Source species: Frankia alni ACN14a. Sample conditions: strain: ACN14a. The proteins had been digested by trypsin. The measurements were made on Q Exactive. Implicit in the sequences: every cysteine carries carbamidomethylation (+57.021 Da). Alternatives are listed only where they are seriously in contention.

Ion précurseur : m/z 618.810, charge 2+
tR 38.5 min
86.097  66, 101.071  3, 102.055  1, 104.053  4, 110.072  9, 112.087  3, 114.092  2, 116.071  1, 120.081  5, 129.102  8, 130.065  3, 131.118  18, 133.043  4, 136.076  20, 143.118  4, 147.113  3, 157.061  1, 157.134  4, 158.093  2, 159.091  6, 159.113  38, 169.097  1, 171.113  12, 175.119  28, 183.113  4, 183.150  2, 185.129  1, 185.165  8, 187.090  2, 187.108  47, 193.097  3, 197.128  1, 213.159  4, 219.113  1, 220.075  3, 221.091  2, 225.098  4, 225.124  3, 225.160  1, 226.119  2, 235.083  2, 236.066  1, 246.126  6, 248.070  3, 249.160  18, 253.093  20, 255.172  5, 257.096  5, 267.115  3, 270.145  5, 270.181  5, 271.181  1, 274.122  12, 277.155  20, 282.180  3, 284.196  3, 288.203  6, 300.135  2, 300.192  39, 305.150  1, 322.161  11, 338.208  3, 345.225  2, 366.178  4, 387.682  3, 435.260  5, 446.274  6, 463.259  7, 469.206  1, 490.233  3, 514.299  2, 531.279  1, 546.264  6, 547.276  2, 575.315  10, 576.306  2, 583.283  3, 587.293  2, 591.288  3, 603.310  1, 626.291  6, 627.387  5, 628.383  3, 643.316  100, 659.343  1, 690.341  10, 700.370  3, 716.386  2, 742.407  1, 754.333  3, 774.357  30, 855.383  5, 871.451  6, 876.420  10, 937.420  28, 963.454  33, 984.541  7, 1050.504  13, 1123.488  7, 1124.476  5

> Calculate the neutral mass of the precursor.
1235.605 Da; that is (m/z − 1.00728) times 2.

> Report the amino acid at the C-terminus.
Arginine, symbol R.

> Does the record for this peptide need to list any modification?
Nope.

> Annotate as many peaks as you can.
* 175.119 = y(1)
* 288.203 = y(2)
* 514.299 = y(4)
* 627.387 = y(5)
* 742.407 = y(6)
* 871.451 = y(7)
* 984.541 = y(8)
* 253.093 = b(2)
* 366.178 = b(3)
* 158.093 = y(1)-17
* 271.181 = y(2)-17
* 235.083 = b(2)-18
* 225.098 = a(2)
* 86.097 = immonium L/I
* 102.055 = immonium E
* 110.072 = immonium H
* 112.087 = immonium R-17

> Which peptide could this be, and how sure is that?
{"DHLEDLPEIR": "probable"}

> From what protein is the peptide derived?
Phosphoketolase (FRAAL3470, Q0RK45), residues 798 to 807.

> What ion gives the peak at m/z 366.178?
At m/z 366.178 the ion is b(3), which denotes the first 3 residues (DHL), charge 1+.